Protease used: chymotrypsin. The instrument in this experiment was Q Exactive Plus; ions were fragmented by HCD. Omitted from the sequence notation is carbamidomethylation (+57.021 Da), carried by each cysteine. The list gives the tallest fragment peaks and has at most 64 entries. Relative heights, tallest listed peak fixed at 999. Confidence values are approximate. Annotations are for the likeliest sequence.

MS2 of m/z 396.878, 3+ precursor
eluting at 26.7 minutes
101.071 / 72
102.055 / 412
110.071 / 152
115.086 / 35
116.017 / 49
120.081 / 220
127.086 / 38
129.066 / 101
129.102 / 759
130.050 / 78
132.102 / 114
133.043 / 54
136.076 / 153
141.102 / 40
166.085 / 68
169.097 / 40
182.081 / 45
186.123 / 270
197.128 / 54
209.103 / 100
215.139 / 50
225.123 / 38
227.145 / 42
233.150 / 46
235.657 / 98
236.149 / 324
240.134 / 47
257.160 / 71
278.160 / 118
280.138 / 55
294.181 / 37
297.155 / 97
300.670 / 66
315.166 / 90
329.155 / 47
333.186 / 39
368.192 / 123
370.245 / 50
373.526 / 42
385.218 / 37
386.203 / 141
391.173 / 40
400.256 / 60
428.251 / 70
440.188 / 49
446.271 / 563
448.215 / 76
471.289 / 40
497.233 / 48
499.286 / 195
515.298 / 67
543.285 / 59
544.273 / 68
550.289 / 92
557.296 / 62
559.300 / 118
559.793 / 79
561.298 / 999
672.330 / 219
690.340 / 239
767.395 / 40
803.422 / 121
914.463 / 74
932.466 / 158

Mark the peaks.
132.102 is y1 +L; 233.150 is y2 +T; 446.271 is y4 +GR; 561.298 is y5 +D; 690.340 is y6 +E; 803.422 is y7 +L; 932.466 is y8 +Q[+0.9840]; 559.300 is y10(2+) +GK; 129.066 is b2 +AG; 257.160 is b3 +K; 386.203 is b4 +Q[+0.9840]; 499.286 is b5 +L; 215.139 is y2-18; 186.123 is y3-18(2+); 543.285 is y5-18; 544.273 is y5-17; 672.330 is y6-18; 914.463 is y8-18; 550.289 is y10-18(2+); 240.134 is b3-17; 120.081 is b3-18(2+); 368.192 is b4-18; 101.071 is a2; 471.289 is a5; 315.166 is int. GKQ[+0.9840]; 329.155 is int. DGR; 428.251 is int. GKQ[+0.9840]L; 102.055 is immonium E

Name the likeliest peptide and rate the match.
AGKQ[+0.9840]LEDGRTL
Estimated confidence: 99%